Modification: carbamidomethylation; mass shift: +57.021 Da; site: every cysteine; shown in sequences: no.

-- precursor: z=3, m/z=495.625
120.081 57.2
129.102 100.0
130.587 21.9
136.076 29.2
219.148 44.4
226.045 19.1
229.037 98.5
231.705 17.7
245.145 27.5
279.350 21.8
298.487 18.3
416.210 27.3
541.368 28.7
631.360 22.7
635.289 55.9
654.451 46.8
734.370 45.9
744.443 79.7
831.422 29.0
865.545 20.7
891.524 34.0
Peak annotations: 635.289: y5, 734.370: y6 +V, 831.422: y7 +P, 416.210: y7(2+), 541.368: b5, 654.451: b6 +L
Best candidate: KLVLSLPVNVRCS
Confidence: probable
PTMs: only the fixed ones | Theoretical neutral mass: 1483.8545 Da | Explained intensity: 28% | Bonds covered: 4 of 12 | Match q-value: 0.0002 | Source protein: DBH-like monooxygenase protein 1 (MOXD1, Q6UVY6) | Location: 539-551 | Measured neutral mass: 1483.853 Da | Order not shown by the fragments: K1-S5, N9-S13

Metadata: Sample origin: Homo sapiens. Protease for the digest: Lys-N. Data were collected with HCD fragmentation on Orbitrap Eclipse.